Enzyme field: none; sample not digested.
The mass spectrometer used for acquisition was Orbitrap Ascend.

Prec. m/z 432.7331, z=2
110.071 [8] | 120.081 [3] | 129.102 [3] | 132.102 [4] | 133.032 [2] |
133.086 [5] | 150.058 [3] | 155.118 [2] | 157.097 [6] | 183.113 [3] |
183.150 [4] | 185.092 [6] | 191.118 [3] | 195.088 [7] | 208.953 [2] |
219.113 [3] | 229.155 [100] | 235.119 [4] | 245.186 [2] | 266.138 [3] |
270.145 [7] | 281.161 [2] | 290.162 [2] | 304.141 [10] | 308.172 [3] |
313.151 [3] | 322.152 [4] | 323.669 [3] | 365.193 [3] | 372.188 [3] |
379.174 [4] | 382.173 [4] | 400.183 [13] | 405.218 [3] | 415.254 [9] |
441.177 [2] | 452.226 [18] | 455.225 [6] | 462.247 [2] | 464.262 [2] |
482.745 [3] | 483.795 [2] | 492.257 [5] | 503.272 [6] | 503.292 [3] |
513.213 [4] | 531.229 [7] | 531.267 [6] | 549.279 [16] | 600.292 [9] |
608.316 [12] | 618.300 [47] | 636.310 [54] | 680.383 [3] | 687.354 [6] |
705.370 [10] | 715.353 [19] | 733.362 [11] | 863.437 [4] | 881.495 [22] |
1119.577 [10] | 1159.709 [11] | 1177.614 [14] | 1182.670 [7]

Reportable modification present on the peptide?
No, none to report.

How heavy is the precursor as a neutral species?
That works out to 863.452 Da: (m/z − 1.00728) × 2.

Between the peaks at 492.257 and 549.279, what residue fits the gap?
Measured gap 57.022 versus residue mass 57.021: a match to glycine (G).

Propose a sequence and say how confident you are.
SPHGLGSPL (0.99)

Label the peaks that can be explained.
y(2) (229.155), b(7) (636.310), b(7)-H2O (618.300), b(8)-H2O (715.353), b(6) (549.279), a(7) (608.316), b(8) (733.362), b(3)-H2O (304.141), a(8) (705.370), imm(H) (110.071), internal-HG (195.088), a(2) (157.097), b(2) (185.092), b(6)-H2O (531.267), b(5) (492.257), y(1) (132.102), internal-PH (235.119), b(3) (322.152), b(4) (379.174), internal-HGL (308.172), internal-HGLG (365.193), b(6)-H2O^2 (266.138), a(5) (464.262), internal-PHGLG (462.247)

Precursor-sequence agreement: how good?
Since the calculated m/z is 432.7323, the error works out to +1.8 ppm.

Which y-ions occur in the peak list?
y1 and y2.

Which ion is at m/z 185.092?
m/z 185.092 corresponds to b(2), i.e. the first 2 residues (SP), charge 1+.